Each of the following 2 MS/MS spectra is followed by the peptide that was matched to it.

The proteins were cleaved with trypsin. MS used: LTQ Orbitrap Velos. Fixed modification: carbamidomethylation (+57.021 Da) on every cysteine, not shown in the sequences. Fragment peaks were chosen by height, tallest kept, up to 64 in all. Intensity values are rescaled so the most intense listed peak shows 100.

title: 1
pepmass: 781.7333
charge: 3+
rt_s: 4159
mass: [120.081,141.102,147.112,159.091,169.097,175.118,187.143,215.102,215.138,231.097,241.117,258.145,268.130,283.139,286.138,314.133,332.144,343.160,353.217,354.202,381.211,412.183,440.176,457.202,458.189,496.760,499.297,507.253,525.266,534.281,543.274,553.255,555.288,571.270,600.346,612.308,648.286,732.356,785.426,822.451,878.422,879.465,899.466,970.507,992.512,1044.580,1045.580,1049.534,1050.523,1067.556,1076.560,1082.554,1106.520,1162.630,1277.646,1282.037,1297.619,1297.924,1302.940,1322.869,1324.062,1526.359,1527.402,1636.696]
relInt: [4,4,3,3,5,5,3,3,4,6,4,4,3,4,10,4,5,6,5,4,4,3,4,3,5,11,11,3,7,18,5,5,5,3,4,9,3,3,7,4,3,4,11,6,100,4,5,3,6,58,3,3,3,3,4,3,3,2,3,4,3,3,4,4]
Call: TETITGFQVDAIPANGQTPVQR
Certainty: 90%
Calculated monoisotopic mass: 2342.1866 Da
What each peak is:
120.081: F immonium
175.118: y1
231.097: b2
283.139: internal PAN
286.138: internal VDA
314.133: b3-H2O
332.144: b3
343.160: internal QVD
353.217: internal AIPA
499.297: y4
534.281: y10 2+
600.346: y5
732.356: b7-H2O
785.426: y7
878.422: b8
899.466: y8
970.507: y9
1050.523: y10-NH3
1067.556: y10
1162.630: y11-H2O

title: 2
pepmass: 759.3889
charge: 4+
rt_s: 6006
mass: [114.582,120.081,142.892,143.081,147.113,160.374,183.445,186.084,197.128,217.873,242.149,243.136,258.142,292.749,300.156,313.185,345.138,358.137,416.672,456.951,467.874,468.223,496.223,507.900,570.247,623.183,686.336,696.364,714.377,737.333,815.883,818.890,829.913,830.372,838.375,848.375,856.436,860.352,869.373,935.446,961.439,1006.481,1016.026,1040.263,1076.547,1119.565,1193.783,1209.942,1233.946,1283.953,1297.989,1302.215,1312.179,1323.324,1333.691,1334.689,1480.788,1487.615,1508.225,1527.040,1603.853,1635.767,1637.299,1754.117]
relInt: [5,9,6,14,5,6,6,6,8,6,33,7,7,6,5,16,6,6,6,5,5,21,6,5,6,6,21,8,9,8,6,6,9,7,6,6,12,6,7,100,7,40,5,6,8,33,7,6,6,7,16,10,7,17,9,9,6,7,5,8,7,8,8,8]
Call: AAVAASGLNTVLEGDGQFTLLAPTNEAFEK
Certainty: 90%
Calculated monoisotopic mass: 3033.5295 Da
What each peak is:
120.081: F immonium
143.081: b2
147.113: y1
242.149: b3
258.142: y2-H2O
300.156: internal LEG
313.185: b4
345.138: internal TNE
358.137: internal GDGQ
468.223: y8 2+
737.333: y6
856.436: b10
935.446: y8
1006.481: y9
1119.565: y10
1333.691: y12
1334.689: y12 iso1
1480.788: y13